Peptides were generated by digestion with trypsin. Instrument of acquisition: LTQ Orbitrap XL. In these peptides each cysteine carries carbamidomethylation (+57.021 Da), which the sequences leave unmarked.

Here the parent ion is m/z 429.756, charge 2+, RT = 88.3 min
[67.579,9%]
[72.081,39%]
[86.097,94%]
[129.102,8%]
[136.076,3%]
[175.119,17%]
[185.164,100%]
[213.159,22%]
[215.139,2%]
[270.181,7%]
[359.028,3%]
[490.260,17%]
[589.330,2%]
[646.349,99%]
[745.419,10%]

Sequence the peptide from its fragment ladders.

Precursor record: m/z 429.756 | charge 2+ | neutral mass 857.497 Da.

The y series goes from the C-terminus, and its starting value is water plus a proton (19.018):
y1 175.119: +156.101 = R
y ion 490.260: +315.141 = perhaps E + W (order unknown)
y ion 589.330: +99.070 = V
y ion 646.349: +57.019 = G
y ion 745.419: +99.070 = V
How far from the last y ion to MH+? 113.09 = L/I

b series, N-terminal residue first, counted from a proton (1.007):
b2 213.159: +212.152 = perhaps L/I + V (order unknown)
b3 270.181: +57.022 = G

Reading, N- to C-terminus: LVGV[315.141 Da]R (unresolved stretches are given as masses). L is written for L/I.

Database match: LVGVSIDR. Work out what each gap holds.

SID weighs 315.143, for the gap of 315.141.
Its calculated mass is 857.497 Da, and the precursor gives 857.497.

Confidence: secure, 99%
Marked peaks: 72.081 immonium V, 86.097 immonium L/I, 175.119 y1, 185.164 a2, 213.159 b2, 270.181 b3, 490.260 y4, 589.330 y5, 646.349 y6, 745.419 y7